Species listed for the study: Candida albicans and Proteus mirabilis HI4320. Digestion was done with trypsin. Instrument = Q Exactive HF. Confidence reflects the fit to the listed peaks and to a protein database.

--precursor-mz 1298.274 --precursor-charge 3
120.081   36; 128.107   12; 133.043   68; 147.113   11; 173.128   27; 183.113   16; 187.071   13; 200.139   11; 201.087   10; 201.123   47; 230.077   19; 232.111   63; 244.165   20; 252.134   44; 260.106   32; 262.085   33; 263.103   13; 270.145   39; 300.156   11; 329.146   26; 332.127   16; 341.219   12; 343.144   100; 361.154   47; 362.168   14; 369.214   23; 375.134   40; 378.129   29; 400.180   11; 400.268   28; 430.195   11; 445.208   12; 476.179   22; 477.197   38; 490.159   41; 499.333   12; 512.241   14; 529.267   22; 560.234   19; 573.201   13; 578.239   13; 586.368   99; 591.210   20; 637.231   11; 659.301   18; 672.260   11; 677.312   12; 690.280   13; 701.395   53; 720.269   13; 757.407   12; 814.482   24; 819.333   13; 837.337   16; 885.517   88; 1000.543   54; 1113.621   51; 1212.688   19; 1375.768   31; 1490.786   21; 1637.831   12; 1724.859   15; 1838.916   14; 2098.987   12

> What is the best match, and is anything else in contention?
VTC[Carbamidomethyl]VDDFVTVDNVAEMMQNSFDYVIDAIDSVRPK
Match probability: 0.99

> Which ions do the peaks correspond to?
{"147.113": "y_1", "244.165": "y_2", "400.268": "y_3", "499.333": "y_4", "586.368": "y_5", "701.395": "y_6", "814.482": "y_7", "885.517": "y_8", "1000.543": "y_9", "1113.621": "y_10", "1212.688": "y_11", "1375.768": "y_12", "1490.786": "y_13", "1637.831": "y_14", "1724.859": "y_15", "1838.916": "y_16", "201.123": "b_2", "361.154": "b_3", "690.280": "b_6", "837.337": "b_7", "183.113": "b_2-H2O", "343.144": "b_3-H2O", "672.260": "b_6-H2O", "819.333": "b_7-H2O", "173.128": "a_2", "187.071": "internal DA", "201.087": "internal AE", "230.077": "internal DN", "232.111": "internal C[Carbamidomethyl]V-CO", "260.106": "internal C[Carbamidomethyl]V", "262.085": "internal TC[Carbamidomethyl]", "263.103": "internal DF", "300.156": "internal VAE", "329.146": "internal VDN", "332.127": "internal AEM", "362.168": "internal DFV", "375.134": "internal C[Carbamidomethyl]VD", "378.129": "internal DDF", "400.180": "internal DNVA", "430.195": "internal TVDN", "476.179": "internal TC[Carbamidomethyl]VD", "477.197": "internal VDDF", "490.159": "internal C[Carbamidomethyl]VDD", "120.081": "Imm-F", "133.043": "Imm-C(cam)"}

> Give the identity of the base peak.
That peak, m/z 343.144, is b_3-H2O: the first 3 residues (VTC), charge 1+ after loss of water.

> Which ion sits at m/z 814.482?
At m/z 814.482 the ion is y_7, which denotes the last 7 residues (IDSVRPK), charge 1+.

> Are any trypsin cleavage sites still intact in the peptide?
No.

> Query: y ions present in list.
y1, y2, y3, y4, y5, y6, y7, y8, y9, y10, y11, y12, y13, y14, y15 and y16.